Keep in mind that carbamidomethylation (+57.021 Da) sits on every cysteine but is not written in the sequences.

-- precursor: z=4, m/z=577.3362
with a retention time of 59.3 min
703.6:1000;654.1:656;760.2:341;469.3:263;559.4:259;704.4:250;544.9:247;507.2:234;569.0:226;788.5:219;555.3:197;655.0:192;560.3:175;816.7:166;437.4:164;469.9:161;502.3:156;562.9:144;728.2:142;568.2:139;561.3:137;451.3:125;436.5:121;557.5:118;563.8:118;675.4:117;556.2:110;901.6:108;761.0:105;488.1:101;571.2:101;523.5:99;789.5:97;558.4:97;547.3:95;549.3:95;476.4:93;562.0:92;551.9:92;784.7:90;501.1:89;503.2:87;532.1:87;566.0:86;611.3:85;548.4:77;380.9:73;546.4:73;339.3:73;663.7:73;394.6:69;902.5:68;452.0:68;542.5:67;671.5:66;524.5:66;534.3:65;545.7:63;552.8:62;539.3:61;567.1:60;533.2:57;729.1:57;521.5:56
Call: AKYLAQIIVM[+15.9949]GVQVVGRAFAR (0.90)
Modified residues: oxidation on M10
Chemical formula: C105H176N30O26S
Cleavages seen: 8 of 20
Precursor neutral mass: 2305.316 Da
Stretches of unproven order: A1-L4, M10-G11, V12-V15, G16-R21
Explained peaks: y6^2 = 339.3 | b8^2 = 451.3 | b4 = 476.4 | b9^2 = 501.1 | b5 = 547.3 | y10^2 = 551.9 | y12^2 = 654.1 | b6 = 675.4 | y13^2 = 703.6 | y14^2 = 760.2 | b7 = 788.5 | b7 iso1 = 789.5 | y15^2 = 816.7 | b8 = 901.6 | b8 iso1 = 902.5

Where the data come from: Experimental condition: run type: standard; material: synthetic tryptic peptide pool. The spectra come from Orbitrap Fusion ETD, and fragmentation was by CID. Fragment tolerance: 0.5 m/z. Source: synthetic peptides.